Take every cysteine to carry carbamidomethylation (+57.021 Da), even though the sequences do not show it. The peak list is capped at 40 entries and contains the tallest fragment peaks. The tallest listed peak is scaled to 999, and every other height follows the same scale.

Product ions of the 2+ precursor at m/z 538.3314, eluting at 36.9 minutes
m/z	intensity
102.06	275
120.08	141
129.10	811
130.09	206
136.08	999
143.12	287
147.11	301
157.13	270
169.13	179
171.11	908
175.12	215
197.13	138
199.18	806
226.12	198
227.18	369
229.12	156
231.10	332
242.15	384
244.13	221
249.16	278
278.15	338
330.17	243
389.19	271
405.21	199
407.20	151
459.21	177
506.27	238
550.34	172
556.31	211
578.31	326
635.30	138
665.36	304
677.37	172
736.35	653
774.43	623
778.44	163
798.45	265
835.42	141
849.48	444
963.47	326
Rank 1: ILAIDKQFK
Conf.: 99%
Modified residues: none
Formula: C51H86N12O13
Calculated monoisotopic mass: 1074.6437 Da
Mass error: +4.2 ppm
Intensity explained: 30%
Bond coverage: 5 of 8
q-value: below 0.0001
Neutral mass: 1074.648 Da
Fragment annotation:
m/z 129.10: y1-H2O
m/z 199.18: a2
m/z 849.48: y7
m/z 227.18: b2
m/z 665.36: y5
m/z 147.11: y1
m/z 130.09: y1-NH3
m/z 405.21: y3-NH3
m/z 550.34: y4
m/z 778.44: y6
m/z 120.08: immonium F

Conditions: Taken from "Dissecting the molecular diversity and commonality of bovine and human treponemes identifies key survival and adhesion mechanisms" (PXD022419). Conditions of this sample: material: cell pellet. Enzymatic digestion was performed using trypsin. The peptides were measured on Q Exactive.